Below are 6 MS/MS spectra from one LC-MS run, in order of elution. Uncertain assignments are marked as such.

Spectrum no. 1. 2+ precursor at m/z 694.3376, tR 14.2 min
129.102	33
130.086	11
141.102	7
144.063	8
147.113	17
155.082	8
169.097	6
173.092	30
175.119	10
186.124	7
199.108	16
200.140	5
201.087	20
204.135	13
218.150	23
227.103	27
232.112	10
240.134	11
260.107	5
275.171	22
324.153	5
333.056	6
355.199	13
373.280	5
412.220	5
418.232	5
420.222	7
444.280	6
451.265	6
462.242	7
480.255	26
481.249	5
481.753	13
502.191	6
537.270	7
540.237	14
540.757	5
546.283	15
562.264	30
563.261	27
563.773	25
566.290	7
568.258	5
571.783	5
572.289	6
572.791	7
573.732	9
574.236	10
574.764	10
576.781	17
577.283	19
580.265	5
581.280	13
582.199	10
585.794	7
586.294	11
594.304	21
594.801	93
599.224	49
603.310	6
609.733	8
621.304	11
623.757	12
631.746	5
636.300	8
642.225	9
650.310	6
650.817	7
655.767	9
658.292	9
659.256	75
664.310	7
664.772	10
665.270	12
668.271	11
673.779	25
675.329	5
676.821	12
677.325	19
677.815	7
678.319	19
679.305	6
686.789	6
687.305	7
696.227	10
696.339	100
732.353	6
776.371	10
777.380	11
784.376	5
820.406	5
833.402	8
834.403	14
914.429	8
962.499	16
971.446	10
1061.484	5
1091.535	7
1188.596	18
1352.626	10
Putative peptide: AEPEKTE(cam)GAAEAK
Match probability: 25%
Not ruled out: AEPEKTEGAAE(cam)AK 10%
These differ only in where the modification sits.
Ions assigned, taking the likeliest candidate: {"129.10": "y1-H2O", "173.09": "a2", "218.15": "y2", "594.30": "y11++", "201.09": "b2", "147.11": "y1", "546.28": "y6", "130.09": "y1-NH3", "833.40": "y8", "537.27": "b5-H2O", "650.82": "y12-NH3++ iso1", "732.35": "y7", "650.31": "y12-NH3++", "481.25": "y9++", "418.23": "y4", "200.14": "y2-H2O"}

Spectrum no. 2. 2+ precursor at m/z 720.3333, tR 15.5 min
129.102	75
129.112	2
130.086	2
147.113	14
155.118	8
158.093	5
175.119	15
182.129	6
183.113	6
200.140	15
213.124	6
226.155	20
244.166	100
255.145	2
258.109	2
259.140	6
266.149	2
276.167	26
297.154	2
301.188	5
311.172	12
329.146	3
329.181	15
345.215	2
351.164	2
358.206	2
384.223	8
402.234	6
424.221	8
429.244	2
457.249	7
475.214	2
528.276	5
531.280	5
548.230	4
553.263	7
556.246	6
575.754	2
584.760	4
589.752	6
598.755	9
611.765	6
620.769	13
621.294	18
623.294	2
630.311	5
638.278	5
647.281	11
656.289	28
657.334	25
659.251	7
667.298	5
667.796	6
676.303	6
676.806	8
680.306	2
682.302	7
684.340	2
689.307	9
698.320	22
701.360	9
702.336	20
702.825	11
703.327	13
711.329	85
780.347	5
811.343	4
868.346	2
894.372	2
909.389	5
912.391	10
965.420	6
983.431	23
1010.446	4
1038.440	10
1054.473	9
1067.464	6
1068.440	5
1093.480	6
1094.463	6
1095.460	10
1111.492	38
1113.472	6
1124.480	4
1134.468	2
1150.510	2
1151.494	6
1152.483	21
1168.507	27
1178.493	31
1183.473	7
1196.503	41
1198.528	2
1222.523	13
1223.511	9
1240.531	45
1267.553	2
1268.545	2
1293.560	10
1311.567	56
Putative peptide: KAEGAATEEEGTPK + a sodium ion in place of a proton (+21.982 Da) (site open)
Match probability: 90%
Organism: Homo sapiens
Ions assigned: {"244.17": "y2", "711.33": "parent-H2O++", "129.10": "y1-H2O", "1311.57": "y13", "1240.53": "y12", "1196.50": "b12", "1111.49": "y11", "1178.49": "b12-H2O", "656.29": "y13++", "1168.51": "a12", "983.43": "y9", "226.16": "y2-H2O", "329.18": "b3", "200.14": "b2", "147.11": "y1", "620.77": "y12++", "1222.52": "y12-H2O", "311.17": "b3-H2O", "647.28": "b13++", "1293.56": "b13", "1038.44": "b10", "1095.46": "b11", "912.39": "y8", "1054.47": "y10", "598.76": "b12++", "1223.51": "y12-NH3", "384.22": "y4-H2O", "682.30": "y6", "965.42": "y9-H2O", "556.25": "y11++", "611.77": "y12-H2O++", "183.11": "b2-NH3", "1067.46": "a11", "1094.46": "y11-NH3", "589.75": "b12-H2O++", "1093.48": "y11-H2O", "182.13": "b2-H2O", "402.23": "y4", "301.19": "a3", "528.28": "b6", "909.39": "b9", "531.28": "y5", "638.28": "b13-H2O++", "811.34": "y7", "548.23": "b11++", "1010.45": "a10", "329.15": "int AEGA", "130.09": "y1-NH3", "258.11": "int AEG", "345.22": "y3", "894.37": "y8-H2O"}

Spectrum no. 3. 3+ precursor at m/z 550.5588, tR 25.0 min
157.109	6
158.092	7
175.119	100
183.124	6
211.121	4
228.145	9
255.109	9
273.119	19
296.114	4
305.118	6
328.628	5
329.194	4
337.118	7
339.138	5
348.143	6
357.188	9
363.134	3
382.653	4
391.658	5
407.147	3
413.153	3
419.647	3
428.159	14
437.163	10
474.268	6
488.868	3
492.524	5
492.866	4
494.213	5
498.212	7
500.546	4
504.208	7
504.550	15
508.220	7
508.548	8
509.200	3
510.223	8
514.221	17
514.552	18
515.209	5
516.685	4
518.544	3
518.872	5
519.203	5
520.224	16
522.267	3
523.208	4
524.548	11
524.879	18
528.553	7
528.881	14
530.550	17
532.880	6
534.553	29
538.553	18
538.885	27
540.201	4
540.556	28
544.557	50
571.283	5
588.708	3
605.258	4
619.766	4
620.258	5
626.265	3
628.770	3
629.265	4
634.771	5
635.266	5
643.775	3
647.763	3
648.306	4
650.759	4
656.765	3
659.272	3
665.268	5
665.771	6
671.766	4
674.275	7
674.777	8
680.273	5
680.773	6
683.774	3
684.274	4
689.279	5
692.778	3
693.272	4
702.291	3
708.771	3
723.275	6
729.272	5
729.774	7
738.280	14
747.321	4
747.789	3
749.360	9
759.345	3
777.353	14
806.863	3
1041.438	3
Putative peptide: no reliable match

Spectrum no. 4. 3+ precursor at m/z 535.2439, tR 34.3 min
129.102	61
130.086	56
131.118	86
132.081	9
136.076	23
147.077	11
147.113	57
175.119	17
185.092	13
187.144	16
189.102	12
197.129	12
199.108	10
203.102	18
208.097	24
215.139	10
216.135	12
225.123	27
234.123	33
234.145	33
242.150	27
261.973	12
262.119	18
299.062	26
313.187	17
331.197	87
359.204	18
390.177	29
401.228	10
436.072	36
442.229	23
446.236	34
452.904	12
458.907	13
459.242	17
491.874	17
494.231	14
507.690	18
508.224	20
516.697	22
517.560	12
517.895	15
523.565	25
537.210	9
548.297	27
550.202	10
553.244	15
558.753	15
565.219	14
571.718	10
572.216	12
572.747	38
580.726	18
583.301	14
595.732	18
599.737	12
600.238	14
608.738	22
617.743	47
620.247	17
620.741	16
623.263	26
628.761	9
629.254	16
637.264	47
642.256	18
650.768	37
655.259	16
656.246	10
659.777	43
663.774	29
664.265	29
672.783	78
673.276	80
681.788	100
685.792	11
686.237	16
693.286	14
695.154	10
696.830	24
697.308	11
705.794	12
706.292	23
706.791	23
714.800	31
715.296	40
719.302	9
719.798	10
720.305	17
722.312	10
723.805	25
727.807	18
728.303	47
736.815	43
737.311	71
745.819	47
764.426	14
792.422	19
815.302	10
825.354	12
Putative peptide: LQGTLFSTEEEPSK + a calcium ion in place of two protons (+37.947 Da) (site open)
Match probability: 40%
Ions assigned: {"681.79": "y12++", "331.20": "y3", "673.28": "y12-NH3++", "672.78": "y12-H2O++", "737.31": "y13-NH3++", "129.10": "y1-H2O", "147.11": "y1", "130.09": "y1-NH3", "745.82": "y13++", "736.82": "y13-H2O++", "234.15": "y2", "242.15": "b2", "225.12": "b2-NH3", "442.23": "y4-H2O", "313.19": "y3-H2O", "216.14": "y2-H2O", "537.21": "y9-H2O++"}

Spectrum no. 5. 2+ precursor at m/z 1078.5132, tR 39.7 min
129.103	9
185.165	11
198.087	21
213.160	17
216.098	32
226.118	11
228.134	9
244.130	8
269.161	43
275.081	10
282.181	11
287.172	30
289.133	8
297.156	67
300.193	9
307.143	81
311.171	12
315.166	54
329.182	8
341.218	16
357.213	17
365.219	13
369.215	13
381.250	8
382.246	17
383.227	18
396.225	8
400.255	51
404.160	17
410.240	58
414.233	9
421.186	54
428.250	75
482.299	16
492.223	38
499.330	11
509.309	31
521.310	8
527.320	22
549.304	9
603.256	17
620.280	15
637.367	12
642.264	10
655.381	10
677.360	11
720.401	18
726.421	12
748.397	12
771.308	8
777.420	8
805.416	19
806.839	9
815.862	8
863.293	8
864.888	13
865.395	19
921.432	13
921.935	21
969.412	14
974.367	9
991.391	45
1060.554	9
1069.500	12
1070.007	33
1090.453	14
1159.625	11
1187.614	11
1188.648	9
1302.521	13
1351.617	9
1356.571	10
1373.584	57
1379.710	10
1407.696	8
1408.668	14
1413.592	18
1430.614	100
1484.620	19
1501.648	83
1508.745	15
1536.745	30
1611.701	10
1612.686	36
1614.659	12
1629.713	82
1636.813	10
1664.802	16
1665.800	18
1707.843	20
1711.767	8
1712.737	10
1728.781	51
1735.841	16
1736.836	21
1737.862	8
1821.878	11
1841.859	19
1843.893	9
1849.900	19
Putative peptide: AGSVLVQAGPWVGYEQANC(cam)K, carrying a sodium ion in place of a proton (+21.982 Da) at an undetermined site
Match probability: 90%
Organism: Homo sapiens
Ions assigned: {"1430.61": "y12", "1501.65": "y13", "1629.71": "y14", "307.14": "y2", "428.25": "b5", "297.16": "b4-H2O", "410.24": "b5-H2O", "1373.58": "y11", "315.17": "b4", "421.19": "y3", "1728.78": "y15", "400.26": "a5", "991.39": "y8", "492.22": "y4", "1612.69": "y14-NH3", "1070.01": "parent-NH3++", "216.10": "b3", "509.31": "b6-H2O", "287.17": "a4", "1536.75": "b15", "527.32": "b6", "1736.84": "b17 iso1", "921.94": "y16++ iso1", "198.09": "b3-H2O", "1707.84": "a17", "1484.62": "y13-NH3", "1841.86": "y16", "865.40": "y15++ iso1", "1665.80": "b16 iso1", "1413.59": "y12-NH3", "404.16": "y3-NH3", "603.26": "y5-NH3", "357.21": "int GSVL", "213.16": "int VL", "341.22": "int LVQ", "1735.84": "b17", "1664.80": "b16", "620.28": "y5", "1508.75": "a15", "1090.45": "y9", "921.43": "y16++", "864.89": "y15++", "726.42": "b8", "1069.50": "parent-H2O++", "637.37": "b7-H2O", "282.18": "int SVL-H2O", "226.12": "int AGP", "185.17": "int VL-CO", "1356.57": "y11-NH3", "275.08": "int NC(cam)", "655.38": "b7", "1611.70": "y14-H2O", "1636.81": "a16", "806.84": "y14-NH3++", "228.13": "int VQ", "129.10": "y1-H2O", "974.37": "y8-NH3", "300.19": "int SVL", "289.13": "y2-H2O", "244.13": "int GSV", "771.31": "y6"}

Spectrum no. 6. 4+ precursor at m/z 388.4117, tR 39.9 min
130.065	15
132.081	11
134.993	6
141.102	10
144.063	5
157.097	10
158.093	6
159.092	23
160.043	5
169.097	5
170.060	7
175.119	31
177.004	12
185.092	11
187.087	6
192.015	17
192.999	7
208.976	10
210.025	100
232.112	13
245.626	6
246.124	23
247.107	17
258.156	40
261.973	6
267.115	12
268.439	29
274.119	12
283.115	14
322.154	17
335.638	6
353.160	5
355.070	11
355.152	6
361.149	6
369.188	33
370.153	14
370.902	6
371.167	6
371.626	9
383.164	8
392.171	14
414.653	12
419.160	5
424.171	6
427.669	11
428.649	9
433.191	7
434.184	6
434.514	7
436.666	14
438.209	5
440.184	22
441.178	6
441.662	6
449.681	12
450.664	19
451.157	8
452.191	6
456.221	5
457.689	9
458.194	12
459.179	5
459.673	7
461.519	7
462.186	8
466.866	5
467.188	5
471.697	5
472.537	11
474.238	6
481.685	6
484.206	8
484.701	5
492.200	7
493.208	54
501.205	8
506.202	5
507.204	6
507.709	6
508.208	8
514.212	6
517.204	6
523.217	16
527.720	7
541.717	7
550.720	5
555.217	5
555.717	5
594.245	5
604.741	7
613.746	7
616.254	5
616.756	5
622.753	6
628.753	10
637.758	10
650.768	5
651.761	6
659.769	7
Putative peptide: APSWFDTGLSEM(ox)R with a calcium ion in place of two protons (+37.947 Da) (unlocalised)
Match probability: 40%
Ions assigned: {"258.16": "y2-CH4SO", "175.12": "y1", "159.09": "W immonium", "322.15": "y2", "523.22": "y9-CH4SO++", "449.68": "y8-CH4SO++", "141.10": "a2", "433.19": "y3-H2O", "158.09": "y1-NH3", "481.69": "y8++", "555.72": "y9++ iso1", "169.10": "b2", "555.22": "y9++"}

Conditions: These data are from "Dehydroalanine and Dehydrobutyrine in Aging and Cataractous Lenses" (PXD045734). Organism(s): Homo sapiens. The study quantifies dehydroalanine and dehydrobutyrine modifications on human lens proteins as a function of donor age and age-related nuclear cataract. Lenses from donors of different age groups, with or without cataract, were dissected into regions and fractionated by solubility before label-free proteomics. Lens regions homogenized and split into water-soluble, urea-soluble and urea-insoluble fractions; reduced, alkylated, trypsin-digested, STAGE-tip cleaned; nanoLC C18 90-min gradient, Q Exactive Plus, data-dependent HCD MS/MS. Conditions of this sample: material: lens fiber cells; extract: urea-insoluble fraction. The protein sample was treated with trypsin for digestion. How were the ions fragmented? By HCD.